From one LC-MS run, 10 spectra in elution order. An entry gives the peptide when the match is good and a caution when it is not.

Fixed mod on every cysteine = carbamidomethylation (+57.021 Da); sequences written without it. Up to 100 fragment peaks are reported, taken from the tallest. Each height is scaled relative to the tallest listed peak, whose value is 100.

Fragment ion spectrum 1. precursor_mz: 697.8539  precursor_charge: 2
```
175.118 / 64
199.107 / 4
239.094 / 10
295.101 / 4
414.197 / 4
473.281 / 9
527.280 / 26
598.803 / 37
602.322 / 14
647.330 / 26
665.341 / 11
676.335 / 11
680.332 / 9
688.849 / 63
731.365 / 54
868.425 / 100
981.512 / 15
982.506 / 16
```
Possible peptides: {"TPSQLHEEQVAR": "99%"}
PTMs: none | Calculated monoisotopic mass: 1393.6950 Da | Matched intensity: 88%
Ions assigned:
175.118: y1 +R
473.281: y4 +QVA
602.322: y5 +E
731.365: y6 +E
868.425: y7 +H
981.512: y8 +L
598.803: y10²⁺ +SQ
647.330: y11²⁺ +P
199.107: b2 +TP
414.197: b4 +SQ
527.280: b5 +L
688.849: precursor-H2O²⁺

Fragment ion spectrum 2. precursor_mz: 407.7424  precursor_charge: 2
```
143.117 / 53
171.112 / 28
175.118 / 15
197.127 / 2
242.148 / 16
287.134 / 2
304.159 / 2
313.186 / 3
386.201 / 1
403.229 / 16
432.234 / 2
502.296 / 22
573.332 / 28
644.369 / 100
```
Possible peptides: {"AVAAVVER": "95%"}
PTMs: none | Calculated monoisotopic mass: 813.4709 Da | Matched intensity: 99%
Ions assigned:
175.118: y1 +R
304.159: y2 +E
403.229: y3 +V
502.296: y4 +V
573.332: y5 +A
644.369: y6 +A
171.112: b2 +AV
242.148: b3 +A
313.186: b4 +A
287.134: y2-NH3
386.201: y3-NH3
143.117: a2

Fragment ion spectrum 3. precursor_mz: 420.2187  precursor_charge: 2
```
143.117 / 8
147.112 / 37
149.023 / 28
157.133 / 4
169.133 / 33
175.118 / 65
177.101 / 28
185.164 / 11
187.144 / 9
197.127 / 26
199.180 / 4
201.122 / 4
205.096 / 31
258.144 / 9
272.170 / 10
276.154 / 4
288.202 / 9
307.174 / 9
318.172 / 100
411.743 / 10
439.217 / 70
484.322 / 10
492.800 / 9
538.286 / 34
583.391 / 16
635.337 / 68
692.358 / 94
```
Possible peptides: {"FGPVYEK": "98%"}
PTMs: none | Calculated monoisotopic mass: 838.4225 Da | Matched intensity: 72%
Ions assigned:
147.112: y1 +K
276.154: y2 +E
439.217: y3 +Y
538.286: y4 +V
635.337: y5 +P
318.172: y5²⁺
692.358: y6 +G
205.096: b2 +FG
258.144: y2-H2O
177.101: a2
169.133: int. PV-CO
197.127: int. PV

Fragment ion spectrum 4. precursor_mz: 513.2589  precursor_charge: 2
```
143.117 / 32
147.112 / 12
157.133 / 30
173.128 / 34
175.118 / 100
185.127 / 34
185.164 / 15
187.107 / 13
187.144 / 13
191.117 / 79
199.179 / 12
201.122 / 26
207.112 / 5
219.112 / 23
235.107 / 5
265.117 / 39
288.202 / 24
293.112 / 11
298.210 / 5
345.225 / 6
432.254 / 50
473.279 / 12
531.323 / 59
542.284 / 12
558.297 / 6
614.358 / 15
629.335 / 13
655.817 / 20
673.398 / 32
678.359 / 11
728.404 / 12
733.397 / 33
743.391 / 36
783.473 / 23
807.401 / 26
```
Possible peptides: {"AFEM[Oxidation]VSGLR": "99%"}
PTMs: oxidation on M4 | Calculated monoisotopic mass: 1024.5012 Da | Matched intensity: 46%
Ions assigned:
175.118: y1 +R
288.202: y2 +L
345.225: y3 +G
432.254: y4 +S
531.323: y5 +V
678.359: y6 +M[Oxidation]
807.401: y7 +E
219.112: b2 +AF
614.358: y6-CH4SO
191.117: a2
187.107: int. VS

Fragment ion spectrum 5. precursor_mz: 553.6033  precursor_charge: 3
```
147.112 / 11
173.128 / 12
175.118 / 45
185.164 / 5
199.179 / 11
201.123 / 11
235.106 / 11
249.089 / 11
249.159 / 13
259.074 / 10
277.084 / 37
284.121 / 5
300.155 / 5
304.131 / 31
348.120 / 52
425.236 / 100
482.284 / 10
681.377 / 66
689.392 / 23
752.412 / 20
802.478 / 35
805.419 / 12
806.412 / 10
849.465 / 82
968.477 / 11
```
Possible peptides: {"M[Oxidation]EAYLADPAGAAHVAR": "90%"}
PTMs: oxidation on M1 | Calculated monoisotopic mass: 1657.7882 Da | Matched intensity: 71%
Ions assigned:
175.118: y1 +R
482.284: y4 +HVA
681.377: y7 +GAA
752.412: y8 +A
849.465: y9 +P
425.236: y9²⁺
277.084: b2 +M[Oxidation]E
348.120: b3 +A
259.074: b2-H2O
284.121: b3-CH4SO
249.089: a2
235.106: int. AY
300.155: int. LAD

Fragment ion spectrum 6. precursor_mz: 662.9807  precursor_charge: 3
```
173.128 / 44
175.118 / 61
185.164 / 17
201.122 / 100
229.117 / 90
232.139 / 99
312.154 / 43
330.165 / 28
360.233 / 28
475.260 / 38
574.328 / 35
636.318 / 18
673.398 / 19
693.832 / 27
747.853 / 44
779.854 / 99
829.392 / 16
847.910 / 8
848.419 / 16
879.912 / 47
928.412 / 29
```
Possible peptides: {"VETVGDDISWMRPGPDGR": "90%"}
PTMs: none | Calculated monoisotopic mass: 1985.9265 Da | Matched intensity: 69%
Ions assigned:
175.118: y1 +R
232.139: y2 +G
636.318: y11²⁺
693.832: y12²⁺ +D
779.854: y14²⁺ +GD
879.912: y16²⁺ +TV
229.117: b2 +VE
330.165: b3 +T
829.392: b8
312.154: b3-H2O
201.122: a2

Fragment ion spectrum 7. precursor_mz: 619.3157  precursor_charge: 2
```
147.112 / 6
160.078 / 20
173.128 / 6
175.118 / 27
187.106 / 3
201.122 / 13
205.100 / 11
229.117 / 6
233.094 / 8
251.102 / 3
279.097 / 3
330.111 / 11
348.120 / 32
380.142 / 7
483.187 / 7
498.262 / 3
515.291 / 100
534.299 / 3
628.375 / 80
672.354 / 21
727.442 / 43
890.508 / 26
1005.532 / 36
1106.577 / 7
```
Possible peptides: {"MTDYVLPSGVR": "99%"}
PTMs: none | Calculated monoisotopic mass: 1236.6173 Da | Matched intensity: 82%
Ions assigned:
175.118: y1 +R
515.291: y5
628.375: y6 +L
727.442: y7 +V
890.508: y8 +Y
1005.532: y9 +D
1106.577: y10 +T
233.094: b2 +MT
348.120: b3 +D
498.262: y5-NH3
330.111: b3-H2O
205.100: a2
251.102: int. DY-CO
279.097: int. DY
380.142: int. TDY

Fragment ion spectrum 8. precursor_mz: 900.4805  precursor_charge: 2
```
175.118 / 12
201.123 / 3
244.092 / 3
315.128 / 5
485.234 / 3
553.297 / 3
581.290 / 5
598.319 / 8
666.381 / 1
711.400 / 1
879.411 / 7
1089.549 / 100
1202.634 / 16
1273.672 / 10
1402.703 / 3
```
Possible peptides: {"ENLLESVQRLKDEAR": "35%", "other": "65%"}
Ions assigned:
175.118: y1 +R
244.092: b2 +EN
581.290: b5-H2O

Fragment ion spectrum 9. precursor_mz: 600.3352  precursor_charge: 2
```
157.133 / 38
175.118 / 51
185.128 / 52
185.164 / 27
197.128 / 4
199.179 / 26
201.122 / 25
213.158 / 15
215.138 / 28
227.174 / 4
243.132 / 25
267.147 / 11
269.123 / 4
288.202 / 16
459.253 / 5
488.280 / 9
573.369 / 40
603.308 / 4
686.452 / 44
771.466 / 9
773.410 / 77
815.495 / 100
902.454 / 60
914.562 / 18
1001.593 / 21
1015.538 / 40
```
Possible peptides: {"ALLEGIDEALR": "99%"}
PTMs: none | Calculated monoisotopic mass: 1198.6558 Da | Matched intensity: 57%
Ions assigned:
175.118: y1 +R
288.202: y2 +L
488.280: y4 +EA
603.308: y5 +D
773.410: y7 +GI
902.454: y8 +E
1015.538: y9 +L
185.128: b2 +AL
157.133: a2
199.179: int. LL-CO
215.138: int. LE-CO
227.174: int. LL
243.132: int. LE

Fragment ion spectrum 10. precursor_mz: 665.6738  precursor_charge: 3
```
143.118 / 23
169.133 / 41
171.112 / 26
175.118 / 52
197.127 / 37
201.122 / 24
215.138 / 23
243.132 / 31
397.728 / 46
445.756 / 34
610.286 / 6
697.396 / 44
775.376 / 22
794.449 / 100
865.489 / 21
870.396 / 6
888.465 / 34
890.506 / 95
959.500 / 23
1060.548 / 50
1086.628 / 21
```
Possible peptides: {"TM[Oxidation]YVVPYLM[Oxidation]APPGSPLAR": "90%"}
PTMs: oxidation on M2 and oxidation on M9 | Calculated monoisotopic mass: 1994.0005 Da | Matched intensity: 36%
Ions assigned:
175.118: y1 +R
697.396: y7
794.449: y8 +P
397.728: y8²⁺
865.489: y9 +A
610.286: b5
870.396: b7 +PY

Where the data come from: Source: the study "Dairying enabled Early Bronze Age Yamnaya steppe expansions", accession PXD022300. Experimental condition: organism: Homo sapiens; material: dental calculus (ancient). Proteins were subjected to digestion with trypsin. Data acquired on Q Exactive HF.